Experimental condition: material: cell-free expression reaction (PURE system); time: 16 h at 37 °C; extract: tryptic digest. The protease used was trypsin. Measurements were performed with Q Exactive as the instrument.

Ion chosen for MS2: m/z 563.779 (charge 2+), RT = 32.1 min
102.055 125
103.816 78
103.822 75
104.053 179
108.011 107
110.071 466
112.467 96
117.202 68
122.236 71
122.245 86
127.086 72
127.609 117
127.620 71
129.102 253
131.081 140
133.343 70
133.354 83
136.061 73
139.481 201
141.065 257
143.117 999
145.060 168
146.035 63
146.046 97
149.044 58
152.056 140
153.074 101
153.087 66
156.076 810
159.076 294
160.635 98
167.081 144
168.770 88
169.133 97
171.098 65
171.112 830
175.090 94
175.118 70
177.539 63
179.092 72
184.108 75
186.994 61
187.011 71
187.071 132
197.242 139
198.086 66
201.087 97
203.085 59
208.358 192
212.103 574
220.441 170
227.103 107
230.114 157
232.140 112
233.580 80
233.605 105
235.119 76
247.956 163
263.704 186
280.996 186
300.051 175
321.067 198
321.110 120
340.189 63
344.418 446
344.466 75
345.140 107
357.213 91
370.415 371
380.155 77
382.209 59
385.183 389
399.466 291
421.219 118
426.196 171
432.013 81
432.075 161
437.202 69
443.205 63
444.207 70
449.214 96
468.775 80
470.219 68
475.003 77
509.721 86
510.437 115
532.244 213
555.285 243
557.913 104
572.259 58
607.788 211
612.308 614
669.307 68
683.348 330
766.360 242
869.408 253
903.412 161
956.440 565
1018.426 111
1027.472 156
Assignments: y1 at 156.076 | y3 at 385.183 | y5 at 555.285 | y6 at 612.308 | y7 at 683.348 | y9 at 869.408 | y10 at 956.440 | y11 at 1027.472 | b2 at 171.112 | b5 at 444.207 | b7 at 572.259 | b5-18 at 426.196 | a2 at 143.117 | int. ASGE at 345.140 | imm E at 102.055 | imm H at 110.071
Hits:
* VASGEAGGITQH [99%]
PTMs: none | Molecular formula: C46H75N15O18 | Share of listed intensity explained: 36% | Bonds covered: 8 of 11 | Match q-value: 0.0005 | Source protein: Translation initiation factor IF-2 (infB, P0A706) | Termini: one end was not made by the enzyme | Residues whose order the peaks leave open: G4-E5, G8-I9, T10-Q11